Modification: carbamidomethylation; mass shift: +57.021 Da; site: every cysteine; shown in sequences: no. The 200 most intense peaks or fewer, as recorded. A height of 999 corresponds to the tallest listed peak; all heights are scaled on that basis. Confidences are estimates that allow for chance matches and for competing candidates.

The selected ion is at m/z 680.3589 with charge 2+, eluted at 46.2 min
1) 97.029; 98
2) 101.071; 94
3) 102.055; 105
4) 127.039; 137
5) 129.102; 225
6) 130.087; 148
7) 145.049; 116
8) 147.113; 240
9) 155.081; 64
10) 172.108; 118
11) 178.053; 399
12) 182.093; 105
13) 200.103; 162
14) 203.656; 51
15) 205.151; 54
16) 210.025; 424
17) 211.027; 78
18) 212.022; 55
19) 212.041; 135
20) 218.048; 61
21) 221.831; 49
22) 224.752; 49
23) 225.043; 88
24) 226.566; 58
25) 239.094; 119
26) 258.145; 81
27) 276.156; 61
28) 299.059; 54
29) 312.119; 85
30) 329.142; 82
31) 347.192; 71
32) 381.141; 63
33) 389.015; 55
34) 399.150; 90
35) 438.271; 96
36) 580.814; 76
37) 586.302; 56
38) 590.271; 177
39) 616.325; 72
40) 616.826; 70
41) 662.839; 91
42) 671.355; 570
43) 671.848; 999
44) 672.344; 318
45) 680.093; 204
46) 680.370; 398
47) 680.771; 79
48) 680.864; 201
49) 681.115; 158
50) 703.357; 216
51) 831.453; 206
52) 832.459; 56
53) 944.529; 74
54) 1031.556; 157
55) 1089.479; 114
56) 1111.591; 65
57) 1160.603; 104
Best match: QAESLKLNEAEK
Probability correct: 0.99
Other candidates: none
Elemental formula: C57H98N16O22; Intensity explained: 56%; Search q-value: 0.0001; Species: Drosophila melanogaster; Neutral mass: 1358.703 Da; Order not shown by the fragments: N8-E9
Annotated peaks: 101.07 (a1); 102.06 (imm. E); 129.10 (y1-H2O); 130.09 (y1-NH3); 147.11 (y1); 172.11 (a2); 182.09 (b2-H2O); 200.10 (b2); 258.15 (y2-H2O); 276.16 (y2); 312.12 (b3-NH3); 329.14 (b3); 347.19 (y3); 399.15 (b4-NH3); 580.81 (y10^2); 590.27 (y5); 616.33 (y11^2); 616.83 (y11^2 13C); 671.36 (prec-H2O^2); 671.85 (prec-NH3^2); 672.34 (prec-NH3^2 13C); 703.36 (y6); 831.45 (y7); 832.46 (y7 13C); 944.53 (y8); 1031.56 (y9); 1160.60 (y10)

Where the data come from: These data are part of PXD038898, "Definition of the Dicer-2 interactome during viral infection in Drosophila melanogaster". Organism: Drosophila melanogaster. Conditions of this sample: material: whole adult flies; extract: anti-GFP immunoprecipitate. The peptides result from digestion with trypsin. The mass spectrometer used for acquisition was Q Exactive.